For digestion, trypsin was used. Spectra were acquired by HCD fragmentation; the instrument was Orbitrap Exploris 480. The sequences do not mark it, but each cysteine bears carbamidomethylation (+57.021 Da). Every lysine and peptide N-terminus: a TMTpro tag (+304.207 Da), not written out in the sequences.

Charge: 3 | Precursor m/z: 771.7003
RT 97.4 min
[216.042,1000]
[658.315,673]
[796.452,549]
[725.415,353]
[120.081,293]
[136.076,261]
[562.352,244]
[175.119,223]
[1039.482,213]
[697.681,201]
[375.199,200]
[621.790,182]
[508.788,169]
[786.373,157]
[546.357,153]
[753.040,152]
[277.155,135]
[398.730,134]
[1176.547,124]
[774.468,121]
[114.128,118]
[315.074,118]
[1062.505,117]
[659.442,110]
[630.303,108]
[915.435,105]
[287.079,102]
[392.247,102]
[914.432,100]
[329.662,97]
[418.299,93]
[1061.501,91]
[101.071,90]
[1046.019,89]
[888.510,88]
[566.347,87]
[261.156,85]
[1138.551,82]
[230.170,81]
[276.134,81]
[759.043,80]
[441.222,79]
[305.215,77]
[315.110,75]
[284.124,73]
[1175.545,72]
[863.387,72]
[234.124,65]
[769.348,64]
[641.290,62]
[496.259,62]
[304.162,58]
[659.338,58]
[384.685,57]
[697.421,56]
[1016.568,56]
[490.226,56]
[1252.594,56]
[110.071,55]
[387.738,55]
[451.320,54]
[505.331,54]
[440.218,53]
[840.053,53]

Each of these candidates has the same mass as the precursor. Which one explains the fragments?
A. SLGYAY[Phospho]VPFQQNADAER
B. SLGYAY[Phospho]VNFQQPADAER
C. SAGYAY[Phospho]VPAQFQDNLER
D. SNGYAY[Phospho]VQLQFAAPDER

B.

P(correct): 0.99
Peak labels: y1 (175.12), y2 (304.16), y3 (375.20), y4 (490.23), y6 (658.32), y6 2+ (329.66), y7 (786.37), y8 (914.43), y9 (1061.50), y10 (1175.55), b1 (392.25), b2 (505.33), b3 (562.35), b4 (725.42), b5 (796.45), b6 (1039.48), b7 (1138.55), b8 (1252.59), y6-NH3 (641.29), y7-NH3 (769.35), y7-H2O 2+ (384.69), a4 (697.42), internal FQ (276.13), internal PAD (284.12), internal AY[Phospho]-CO (287.08), internal AY[Phospho] (315.07), Q immonium (101.07), F immonium (120.08), Y immonium (136.08), Y(ph) immonium (216.04), intact tag (305.22), y8 isotope (915.44), y9 isotope (1062.51)